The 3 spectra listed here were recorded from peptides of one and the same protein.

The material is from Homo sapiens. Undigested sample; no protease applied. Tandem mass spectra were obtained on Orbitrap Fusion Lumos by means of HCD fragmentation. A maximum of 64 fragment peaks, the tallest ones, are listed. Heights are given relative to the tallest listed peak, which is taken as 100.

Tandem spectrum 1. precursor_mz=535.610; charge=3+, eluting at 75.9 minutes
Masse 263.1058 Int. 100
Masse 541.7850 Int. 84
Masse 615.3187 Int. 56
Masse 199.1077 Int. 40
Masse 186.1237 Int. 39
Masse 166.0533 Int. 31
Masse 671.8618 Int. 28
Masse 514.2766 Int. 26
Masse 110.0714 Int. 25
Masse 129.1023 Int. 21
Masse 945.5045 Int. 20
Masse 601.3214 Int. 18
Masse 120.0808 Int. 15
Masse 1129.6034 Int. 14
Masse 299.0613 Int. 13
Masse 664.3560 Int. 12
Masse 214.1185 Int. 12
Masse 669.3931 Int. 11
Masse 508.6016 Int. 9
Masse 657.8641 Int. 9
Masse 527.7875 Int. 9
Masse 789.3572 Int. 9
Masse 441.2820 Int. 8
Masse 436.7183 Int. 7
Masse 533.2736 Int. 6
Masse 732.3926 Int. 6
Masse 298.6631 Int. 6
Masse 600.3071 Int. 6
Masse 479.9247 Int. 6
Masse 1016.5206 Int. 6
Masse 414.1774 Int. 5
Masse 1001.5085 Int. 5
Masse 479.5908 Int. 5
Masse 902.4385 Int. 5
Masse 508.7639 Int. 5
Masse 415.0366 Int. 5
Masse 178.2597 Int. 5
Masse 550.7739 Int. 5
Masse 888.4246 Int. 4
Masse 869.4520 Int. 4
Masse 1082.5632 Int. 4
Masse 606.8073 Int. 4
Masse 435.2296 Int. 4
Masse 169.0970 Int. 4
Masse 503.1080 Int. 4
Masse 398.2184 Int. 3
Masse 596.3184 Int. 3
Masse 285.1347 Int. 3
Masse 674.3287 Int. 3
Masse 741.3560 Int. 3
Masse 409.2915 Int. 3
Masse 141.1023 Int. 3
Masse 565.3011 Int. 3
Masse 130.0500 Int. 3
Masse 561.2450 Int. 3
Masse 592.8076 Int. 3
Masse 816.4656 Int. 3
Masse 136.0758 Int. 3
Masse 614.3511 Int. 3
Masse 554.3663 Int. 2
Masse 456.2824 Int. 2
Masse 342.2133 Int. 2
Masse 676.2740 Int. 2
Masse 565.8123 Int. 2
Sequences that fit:
1) NVKVLDFEHFLPM[Oxidation]	99%
What each peak is: 166.0533 (y1), 263.1058 (y2), 789.3572 (y6), 214.1185 (b2), 342.2133 (b3), 441.2820 (b4), 554.3663 (b5), 669.3931 (b6), 816.4656 (b7), 945.5045 (b8), 1082.5632 (b9), 541.7850 (b9++), 615.3187 (b10++), 671.8618 (b11++), 199.1077 (y2-CH4SO), 596.3184 (y5-CH4SO), 533.2736 (b9-NH3++), 606.8073 (b10-NH3++), 186.1237 (a2), 514.2766 (precursor-CH4SO+++), 285.1347 (internal-HF), 398.2184 (internal-HFL), 414.1774 (internal-FEH), 456.2824 (internal-KVLD), 561.2450 (internal-FEHF), 110.0714 (H immonium), 120.0808 (F immonium)

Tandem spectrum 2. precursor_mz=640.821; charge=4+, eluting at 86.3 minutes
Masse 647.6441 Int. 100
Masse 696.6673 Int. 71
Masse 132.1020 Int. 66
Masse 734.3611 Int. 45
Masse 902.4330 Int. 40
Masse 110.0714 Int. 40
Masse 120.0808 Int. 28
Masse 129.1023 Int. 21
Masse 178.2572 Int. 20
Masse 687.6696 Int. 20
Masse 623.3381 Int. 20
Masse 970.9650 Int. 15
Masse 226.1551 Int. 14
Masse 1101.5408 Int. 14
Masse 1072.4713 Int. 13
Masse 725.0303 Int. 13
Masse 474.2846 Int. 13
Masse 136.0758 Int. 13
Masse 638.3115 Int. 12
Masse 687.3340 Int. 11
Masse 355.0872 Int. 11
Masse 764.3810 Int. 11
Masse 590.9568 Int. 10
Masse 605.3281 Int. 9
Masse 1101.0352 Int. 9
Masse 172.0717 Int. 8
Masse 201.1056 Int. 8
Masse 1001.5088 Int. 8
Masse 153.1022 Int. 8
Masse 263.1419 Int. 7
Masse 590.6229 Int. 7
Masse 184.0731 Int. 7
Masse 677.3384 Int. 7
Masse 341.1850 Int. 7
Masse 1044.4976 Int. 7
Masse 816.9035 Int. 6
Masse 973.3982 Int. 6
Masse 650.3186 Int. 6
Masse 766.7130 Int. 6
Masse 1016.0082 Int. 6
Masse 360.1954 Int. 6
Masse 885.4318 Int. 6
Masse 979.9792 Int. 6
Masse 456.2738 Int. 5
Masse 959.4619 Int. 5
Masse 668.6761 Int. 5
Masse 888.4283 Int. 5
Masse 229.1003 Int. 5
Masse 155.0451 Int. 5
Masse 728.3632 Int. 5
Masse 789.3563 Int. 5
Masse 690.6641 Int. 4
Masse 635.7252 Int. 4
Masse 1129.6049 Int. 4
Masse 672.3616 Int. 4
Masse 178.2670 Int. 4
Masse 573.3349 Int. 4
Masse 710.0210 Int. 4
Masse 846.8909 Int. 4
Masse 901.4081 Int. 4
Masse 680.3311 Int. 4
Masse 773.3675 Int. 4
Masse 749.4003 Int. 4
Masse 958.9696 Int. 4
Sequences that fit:
1) GNPKSDEMNVKVLDFEHFLPML	99%
What each peak is: 132.1020 (y1), 263.1419 (y2), 360.1954 (y3), 172.0717 (b2), 973.3982 (b9), 1072.4713 (b10), 650.3186 (b12++), 764.3810 (b14++), 902.4330 (b16++), 970.9650 (b17++), 647.6441 (b17+++), 1044.4976 (b18++), 696.6673 (b18+++), 1101.0352 (b19++), 734.3611 (b19+++), 766.7130 (b20+++), 155.0451 (b2-NH3), 201.1056 (internal-PM-CO), 226.1551 (internal-PK), 229.1003 (internal-PM), 110.0714 (H immonium), 120.0808 (F immonium), 1101.5408 (b19++ 13C)

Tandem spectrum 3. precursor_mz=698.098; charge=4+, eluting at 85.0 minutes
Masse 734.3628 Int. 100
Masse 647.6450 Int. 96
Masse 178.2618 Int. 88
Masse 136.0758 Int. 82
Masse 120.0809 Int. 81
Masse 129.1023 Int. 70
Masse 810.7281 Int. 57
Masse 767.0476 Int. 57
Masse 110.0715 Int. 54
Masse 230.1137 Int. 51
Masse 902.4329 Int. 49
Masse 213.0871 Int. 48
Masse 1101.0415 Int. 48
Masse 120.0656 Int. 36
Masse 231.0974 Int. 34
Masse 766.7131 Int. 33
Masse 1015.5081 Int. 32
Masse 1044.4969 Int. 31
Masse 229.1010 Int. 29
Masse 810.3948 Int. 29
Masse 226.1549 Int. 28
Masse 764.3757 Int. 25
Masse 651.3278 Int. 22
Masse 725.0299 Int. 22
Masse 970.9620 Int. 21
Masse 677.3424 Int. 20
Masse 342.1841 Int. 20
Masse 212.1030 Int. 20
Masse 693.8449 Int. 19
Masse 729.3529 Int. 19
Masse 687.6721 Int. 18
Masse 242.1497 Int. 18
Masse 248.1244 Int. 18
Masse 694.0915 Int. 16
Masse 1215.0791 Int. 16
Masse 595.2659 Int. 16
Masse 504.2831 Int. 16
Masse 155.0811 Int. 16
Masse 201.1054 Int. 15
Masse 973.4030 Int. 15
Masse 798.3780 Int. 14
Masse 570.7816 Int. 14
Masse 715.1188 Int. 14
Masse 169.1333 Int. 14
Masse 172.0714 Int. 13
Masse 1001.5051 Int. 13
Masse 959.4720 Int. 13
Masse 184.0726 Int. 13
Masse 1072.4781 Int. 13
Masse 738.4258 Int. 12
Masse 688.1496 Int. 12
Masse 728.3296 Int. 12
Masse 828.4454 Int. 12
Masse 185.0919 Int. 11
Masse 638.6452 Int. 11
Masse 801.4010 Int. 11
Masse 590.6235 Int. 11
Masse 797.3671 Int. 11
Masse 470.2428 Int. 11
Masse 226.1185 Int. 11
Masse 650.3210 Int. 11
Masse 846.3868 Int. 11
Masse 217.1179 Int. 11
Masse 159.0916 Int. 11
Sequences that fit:
1) GNPKSDEMNVKVLDFEHFLPMLQT	99%
What each peak is: 120.0656 (y1), 248.1244 (y2), 172.0714 (b2), 728.3296 (b7), 973.4030 (b9), 1072.4781 (b10), 650.3210 (b12++), 764.3757 (b14++), 902.4329 (b16++), 970.9620 (b17++), 647.6450 (b17+++), 1044.4969 (b18++), 1101.0415 (b19++), 734.3628 (b19+++), 766.7131 (b20+++), 1215.0791 (b21++), 810.3948 (b21+++), 230.1137 (y2-H2O), 231.0974 (y2-NH3), 693.8449 (precursor-NH3++++), 201.1054 (internal-PM-CO), 212.1030 (internal-NP), 226.1549 (internal-PK), 229.1010 (internal-PM), 242.1497 (internal-LQ), 342.1841 (internal-LPM), 470.2428 (internal-PMLQ), 110.0715 (H immonium), 120.0809 (F immonium), 694.0915 (precursor-NH3++++ 13C), 767.0476 (b20+++ 13C), 810.7281 (b21+++ 13C)

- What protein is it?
  Myosin light polypeptide 6 (MYL6, P60660).

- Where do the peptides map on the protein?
  GNPKSDEMNVKVLDFEHFLPML (53-74), GNPKSDEMNVKVLDFEHFLPMLQT (53-76), NVKVLDFEHFLPM (61-73).

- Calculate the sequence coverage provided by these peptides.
  24 of the 151 residues, or 16%.